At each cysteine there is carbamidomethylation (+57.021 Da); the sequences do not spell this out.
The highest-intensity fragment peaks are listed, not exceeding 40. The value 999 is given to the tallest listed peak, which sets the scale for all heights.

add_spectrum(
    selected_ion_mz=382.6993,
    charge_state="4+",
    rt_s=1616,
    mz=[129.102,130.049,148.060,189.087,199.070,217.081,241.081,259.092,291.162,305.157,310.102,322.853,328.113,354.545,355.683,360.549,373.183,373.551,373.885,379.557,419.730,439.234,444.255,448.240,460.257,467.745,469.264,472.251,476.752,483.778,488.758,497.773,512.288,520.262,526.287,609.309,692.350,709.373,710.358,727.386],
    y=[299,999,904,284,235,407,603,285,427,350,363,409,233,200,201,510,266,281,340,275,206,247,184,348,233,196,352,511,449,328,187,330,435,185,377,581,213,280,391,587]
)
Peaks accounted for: y1 +E (148.06) | b3 +SRE (373.18) | b4 +V (472.25) | b5 +H (609.31) | b5^2+ (305.16) | b6 +T (710.36) | b6^2+ (355.68) | b7^2+ +K[GG] (476.75) | b8^2+ +V (526.29) | y1-H2O (130.05) | y2-H2O (259.09) | b6-H2O (692.35) | b7-H2O^2+ (467.75) | a4 (444.26) | internal SE-CO (189.09) | internal SE-H2O (199.07) | internal SE (217.08)
Matches:
- SREVHTK[GG]VISEE, 0.99
PTMs: a diglycine remnant of ubiquitin on K7
Molecular formula: C63H106N20O24
Theoretical neutral mass: 1526.7689 Da
Precursor error: -0.5 ppm
Explained intensity: 47%
Backbone bonds with an ion: 7 of 11

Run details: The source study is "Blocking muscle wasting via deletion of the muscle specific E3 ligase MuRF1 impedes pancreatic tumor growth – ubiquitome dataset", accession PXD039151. The analysed material came from Mus musculus. The sample: material: tibialis anterior muscle (pooled); extract: diGly (K-ε-GG) ubiquitin remnant peptide enrichment. Digested with trypsin. Instrument used: Orbitrap Fusion Lumos. Fragmentation used: HCD.